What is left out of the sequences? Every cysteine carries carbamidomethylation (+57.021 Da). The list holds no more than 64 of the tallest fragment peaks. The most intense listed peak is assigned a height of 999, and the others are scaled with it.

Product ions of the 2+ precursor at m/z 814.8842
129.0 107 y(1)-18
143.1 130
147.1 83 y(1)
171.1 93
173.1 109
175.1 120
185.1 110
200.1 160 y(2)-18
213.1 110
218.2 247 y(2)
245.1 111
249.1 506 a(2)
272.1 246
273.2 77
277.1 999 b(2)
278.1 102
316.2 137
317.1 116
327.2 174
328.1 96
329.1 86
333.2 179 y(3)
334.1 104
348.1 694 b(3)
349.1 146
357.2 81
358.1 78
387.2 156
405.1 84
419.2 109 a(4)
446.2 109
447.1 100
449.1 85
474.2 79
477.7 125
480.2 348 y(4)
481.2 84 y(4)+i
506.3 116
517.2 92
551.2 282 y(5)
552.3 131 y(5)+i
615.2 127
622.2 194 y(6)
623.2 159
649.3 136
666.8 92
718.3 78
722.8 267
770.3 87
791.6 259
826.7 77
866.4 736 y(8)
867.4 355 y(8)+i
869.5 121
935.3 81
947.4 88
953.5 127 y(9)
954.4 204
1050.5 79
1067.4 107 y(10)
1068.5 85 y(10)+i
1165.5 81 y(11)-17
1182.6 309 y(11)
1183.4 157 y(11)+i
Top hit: FEAVDNSPFAAFDAK [99%]
Formula: C75H105N17O24
Calculated mass: 1627.7518 Da
Error: +1.2 ppm
Matched intensity: 55%
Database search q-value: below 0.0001
Protein: Hemolysin-type calcium-binding region (Tery_1450, Q115T4)
Taxon: Trichodesmium erythraeum
Precursor neutral mass: 1627.754 Da
Order not fixed by the main ion series: F1-E2, P8-F9

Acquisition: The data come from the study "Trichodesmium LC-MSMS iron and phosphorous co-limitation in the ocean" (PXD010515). The material is from Trichodesmium erythraeum IMS101. Digestion: trypsin. For these measurements the instrument was Orbitrap Fusion. The fragment scans are low resolution (about ±0.5 m/z).